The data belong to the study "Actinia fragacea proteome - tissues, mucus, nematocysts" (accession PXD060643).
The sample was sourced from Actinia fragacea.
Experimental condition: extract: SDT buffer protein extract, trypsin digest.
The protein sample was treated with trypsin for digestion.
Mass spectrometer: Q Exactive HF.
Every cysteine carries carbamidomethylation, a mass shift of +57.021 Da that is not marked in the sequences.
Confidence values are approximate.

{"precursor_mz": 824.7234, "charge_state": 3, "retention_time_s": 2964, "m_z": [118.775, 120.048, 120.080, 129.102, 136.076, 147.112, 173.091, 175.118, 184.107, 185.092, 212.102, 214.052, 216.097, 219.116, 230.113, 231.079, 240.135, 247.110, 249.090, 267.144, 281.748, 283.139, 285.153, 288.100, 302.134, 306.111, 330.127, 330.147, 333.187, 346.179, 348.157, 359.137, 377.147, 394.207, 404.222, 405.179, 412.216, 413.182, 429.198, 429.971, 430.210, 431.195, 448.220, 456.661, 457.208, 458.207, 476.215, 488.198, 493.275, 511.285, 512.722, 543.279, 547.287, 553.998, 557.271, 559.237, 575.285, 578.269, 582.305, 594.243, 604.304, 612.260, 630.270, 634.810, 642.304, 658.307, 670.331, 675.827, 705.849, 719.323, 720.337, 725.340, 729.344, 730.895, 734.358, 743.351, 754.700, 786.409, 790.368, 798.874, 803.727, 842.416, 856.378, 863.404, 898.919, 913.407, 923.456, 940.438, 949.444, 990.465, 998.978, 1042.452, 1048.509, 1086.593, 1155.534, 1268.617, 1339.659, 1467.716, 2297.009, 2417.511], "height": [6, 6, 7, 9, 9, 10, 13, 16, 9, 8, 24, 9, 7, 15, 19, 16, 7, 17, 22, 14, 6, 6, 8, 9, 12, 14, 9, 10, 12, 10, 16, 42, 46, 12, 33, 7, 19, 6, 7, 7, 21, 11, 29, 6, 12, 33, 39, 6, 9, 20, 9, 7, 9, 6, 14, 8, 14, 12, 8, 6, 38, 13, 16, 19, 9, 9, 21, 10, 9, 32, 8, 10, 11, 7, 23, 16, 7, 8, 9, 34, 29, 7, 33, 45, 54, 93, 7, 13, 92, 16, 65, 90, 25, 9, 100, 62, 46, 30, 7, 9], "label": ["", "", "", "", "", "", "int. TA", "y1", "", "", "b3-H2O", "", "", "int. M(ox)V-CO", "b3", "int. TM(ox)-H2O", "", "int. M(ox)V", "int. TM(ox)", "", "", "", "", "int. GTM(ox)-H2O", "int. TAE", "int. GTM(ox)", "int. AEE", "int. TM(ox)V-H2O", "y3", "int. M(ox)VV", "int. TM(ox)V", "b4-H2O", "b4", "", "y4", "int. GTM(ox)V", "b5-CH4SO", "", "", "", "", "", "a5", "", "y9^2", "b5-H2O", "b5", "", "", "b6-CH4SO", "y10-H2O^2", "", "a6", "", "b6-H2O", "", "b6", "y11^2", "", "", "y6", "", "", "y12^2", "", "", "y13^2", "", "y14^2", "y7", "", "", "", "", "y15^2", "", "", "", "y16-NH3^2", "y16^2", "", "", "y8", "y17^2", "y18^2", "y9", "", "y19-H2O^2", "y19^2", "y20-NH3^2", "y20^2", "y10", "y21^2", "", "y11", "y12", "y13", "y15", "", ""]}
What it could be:
1. AGTM(ox)VVTAEEGAALLEGHDAEAGTR | 99%
Modifications: oxidation on M4; Calculated mass: 2471.1598 Da; Cleavages seen: 20 of 24; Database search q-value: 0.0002; Source protein: HIV Tat-specific factor 1-like (LOC116301984, A0A6P8IJX9); Protein positions: 120-144; Precursor neutral mass: 2471.148 Da